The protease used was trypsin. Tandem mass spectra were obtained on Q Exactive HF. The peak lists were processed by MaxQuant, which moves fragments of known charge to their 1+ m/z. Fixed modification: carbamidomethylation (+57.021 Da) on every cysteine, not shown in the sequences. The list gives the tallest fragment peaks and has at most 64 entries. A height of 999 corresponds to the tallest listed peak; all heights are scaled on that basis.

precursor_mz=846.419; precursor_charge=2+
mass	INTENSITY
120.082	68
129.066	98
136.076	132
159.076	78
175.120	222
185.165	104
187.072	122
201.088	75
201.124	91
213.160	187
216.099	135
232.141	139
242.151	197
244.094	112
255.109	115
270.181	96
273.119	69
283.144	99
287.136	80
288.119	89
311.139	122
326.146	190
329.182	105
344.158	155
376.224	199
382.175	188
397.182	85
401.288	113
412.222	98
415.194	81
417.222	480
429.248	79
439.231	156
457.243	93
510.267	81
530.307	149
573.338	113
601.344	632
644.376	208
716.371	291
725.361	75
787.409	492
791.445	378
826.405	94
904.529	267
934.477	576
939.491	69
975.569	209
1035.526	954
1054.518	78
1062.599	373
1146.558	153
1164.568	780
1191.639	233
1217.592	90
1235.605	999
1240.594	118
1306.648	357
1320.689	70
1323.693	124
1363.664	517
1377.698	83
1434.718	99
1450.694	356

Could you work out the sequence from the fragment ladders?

Precursor m/z 846.419 at 2+ works out to 1690.823 Da neutral mass.

Start at 19.018 (water plus a proton) and follow the y series from the C-terminus:
y1 175.120: +156.102 = R
y2 232.141: +57.021 = G
y4 417.222: +185.081 = a gap that may be A + N, or G + Q (this step gives no order)
y5 530.307: +113.085 = L/I
y6 601.344: +71.037 = A
y7 716.371: +115.027 = D
y8 787.409: +71.038 = A
y9 934.477: +147.068 = F
y10 1035.526: +101.049 = T
y11 1164.568: +129.042 = E
y12 1235.605: +71.037 = A
y13 1306.648: +71.043 = A
y14 1363.664: +57.016 = G
y15 1450.694: +87.030 = S
From the final y ion to the whole peptide (MH+): 241.14 = a gap that may be L/I + Q (this step gives no order)

Reading from the N-terminal end, the b series starts at a proton (1.007):
b(n) 129.066: +128.059 = a gap that may be Q, or A + G (this step gives no order)
b(n) 242.151: +113.085 = L/I
b(n) 329.182: +87.031 = S
b(n) 457.243: +128.061 = a gap that may be Q, or A + G (this step gives no order)

So far the sequence reads (128.059 Da)LSGAAETFADAL(185.081 Da)GR, with masses in place of the unread parts. Each L may be isoleucine.

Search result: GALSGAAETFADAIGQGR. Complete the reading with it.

128.059 Da is GA, whose residues add up to 128.059.
185.081 Da is GQ, whose residues add up to 185.080.
The peptide's calculated mass is 1690.827 Da.

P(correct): 99%
Ions assigned:
120.082  Imm-F
129.066  b2
159.076  int AD-CO
175.120  y1
187.072  int AD
201.088  int AE
201.124  int LS
216.099  int SGA
232.141  y2
242.151  b3
287.136  int SGAA
329.182  b4
417.222  y4
429.248  a6
439.231  b6-H2O
457.243  b6
510.267  b7-H2O
530.307  y5
601.344  y6
716.371  y7
787.409  y8
934.477  y9
1035.526  y10
1146.558  y11-H2O
1164.568  y11
1217.592  y12-H2O
1235.605  y12
1306.648  y13
1363.664  y14
1450.694  y15